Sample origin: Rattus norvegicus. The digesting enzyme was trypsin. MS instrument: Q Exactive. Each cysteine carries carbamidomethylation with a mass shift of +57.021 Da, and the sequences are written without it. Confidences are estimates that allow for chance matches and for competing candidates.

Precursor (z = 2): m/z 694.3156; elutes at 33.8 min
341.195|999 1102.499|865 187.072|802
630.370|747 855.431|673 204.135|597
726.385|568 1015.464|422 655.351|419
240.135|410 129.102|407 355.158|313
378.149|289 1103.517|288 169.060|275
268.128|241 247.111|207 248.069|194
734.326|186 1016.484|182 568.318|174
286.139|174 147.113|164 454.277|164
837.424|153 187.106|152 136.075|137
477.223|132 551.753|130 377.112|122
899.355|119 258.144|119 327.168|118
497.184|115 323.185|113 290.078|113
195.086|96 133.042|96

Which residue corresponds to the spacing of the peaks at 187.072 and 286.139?
The gap equals 99.067 and corresponds to valine (V), which has a residue mass of 99.068.

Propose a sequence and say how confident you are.
1. EGVSCEASNIHGK [99%]

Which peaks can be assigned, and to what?
341.195: y3, 1102.499: y10, 187.072: b2, 855.431: y8, 204.135: y2, 726.385: y7, 1015.464: y9, 655.351: y6, 129.102: y1-H2O, 355.158: b4-H2O, 169.060: b2-H2O, 268.128: b3-H2O, 248.069: int. SC, 568.318: y5, 286.139: b3, 147.113: y1, 454.277: y4, 837.424: y8-H2O, 187.106: y2-NH3, 551.753: y10²⁺, 377.112: int. SCE, 258.144: a3, 323.185: y3-H2O, 290.078: int. CE, 195.086: int. HG, 133.042: immonium C(cam)

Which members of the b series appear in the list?
b2 and b3.